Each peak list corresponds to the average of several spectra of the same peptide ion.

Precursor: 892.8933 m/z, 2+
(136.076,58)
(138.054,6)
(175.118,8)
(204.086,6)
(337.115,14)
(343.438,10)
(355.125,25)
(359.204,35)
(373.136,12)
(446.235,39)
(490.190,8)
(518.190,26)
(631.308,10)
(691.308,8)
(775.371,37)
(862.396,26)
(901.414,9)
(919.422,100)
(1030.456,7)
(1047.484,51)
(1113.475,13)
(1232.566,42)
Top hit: QSSSYGQQGSGSGQSPSR
Match confidence: almost certain
PTMs: none; Chemical formula: C69H109N25O31; Theoretical neutral mass: 1783.7721 Da; Intensity explained: 79%; Organism: Homo sapiens
Peak identities: 919.422 (y10), 136.076 (imm Y), 1047.484 (y11), 1232.566 (y13), 446.235 (y4), 775.371 (y8), 359.204 (y3), 862.396 (y9), 373.136 (b4-NH3), 631.308 (y6), 901.414 (y10-H2O), 175.118 (y1), 1030.456 (y11-NH3)

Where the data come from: The biological source of the sample is Homo sapiens. Ions fragmented via HCD.